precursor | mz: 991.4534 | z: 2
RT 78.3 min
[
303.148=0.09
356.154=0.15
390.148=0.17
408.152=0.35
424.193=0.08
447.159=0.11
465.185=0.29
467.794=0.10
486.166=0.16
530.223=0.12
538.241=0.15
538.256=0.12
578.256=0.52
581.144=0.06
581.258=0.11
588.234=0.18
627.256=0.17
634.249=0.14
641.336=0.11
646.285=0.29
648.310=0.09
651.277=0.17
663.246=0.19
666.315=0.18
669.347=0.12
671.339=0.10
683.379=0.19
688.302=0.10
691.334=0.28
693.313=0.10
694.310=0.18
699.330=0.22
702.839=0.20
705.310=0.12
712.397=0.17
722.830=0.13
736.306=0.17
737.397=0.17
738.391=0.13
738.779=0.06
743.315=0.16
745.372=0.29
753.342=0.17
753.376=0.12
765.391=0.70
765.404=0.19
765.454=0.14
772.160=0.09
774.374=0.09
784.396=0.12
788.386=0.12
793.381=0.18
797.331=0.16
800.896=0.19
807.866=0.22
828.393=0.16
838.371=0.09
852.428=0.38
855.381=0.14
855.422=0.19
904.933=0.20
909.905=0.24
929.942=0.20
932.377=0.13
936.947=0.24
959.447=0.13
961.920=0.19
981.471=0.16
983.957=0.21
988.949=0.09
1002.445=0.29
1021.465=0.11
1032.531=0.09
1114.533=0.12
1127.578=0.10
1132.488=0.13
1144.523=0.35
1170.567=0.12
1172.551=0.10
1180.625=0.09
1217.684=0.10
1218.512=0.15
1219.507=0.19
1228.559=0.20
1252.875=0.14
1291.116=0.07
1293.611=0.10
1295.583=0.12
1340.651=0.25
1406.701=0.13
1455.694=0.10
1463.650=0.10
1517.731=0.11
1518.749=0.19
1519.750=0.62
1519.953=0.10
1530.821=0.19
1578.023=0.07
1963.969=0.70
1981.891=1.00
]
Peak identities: {"408.152": "y(3) +C(cam)TQ", "465.185": "y(4) +G", "578.256": "y(5) +I", "691.334": "y(6) +L", "838.371": "y(7) +M(ox)", "1463.650": "y(12)", "666.315": "b(5)", "765.391": "b(6) +V", "852.428": "b(7) +S", "981.471": "b(8) +E", "1144.523": "b(9) +Y", "646.285": "b(10)(2+) +M(ox)", "702.839": "b(11)(2+) +L", "1517.731": "b(12) +I", "390.148": "y(3)-H2O", "447.159": "y(4)-H2O", "774.374": "y(7)-CH4SO", "648.310": "b(5)-H2O", "1340.651": "b(11)-CH4SO", "694.310": "b(11)-NH3(2+)", "909.905": "b(15)-NH3(2+)", "737.397": "a(6)", "959.447": "prec-CH4SO(2+)", "1981.891": "prec"}
Matches:
1. KFQDFVSEYM(ox)LIGC(cam)TQ, 99%
PTMs: oxidation on M10 and carbamidomethylation on C14
Calculated monoisotopic mass: 1980.8961 Da
Mass error: -2.0 ppm
Neutral mass: 1980.892 Da
Order not fixed by the main ion series: K1-D4, C14-Q16

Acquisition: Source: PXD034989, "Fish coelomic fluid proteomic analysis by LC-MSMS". The enzyme used for digestion was trypsin. What were the spectra measured on? timsTOF Pro.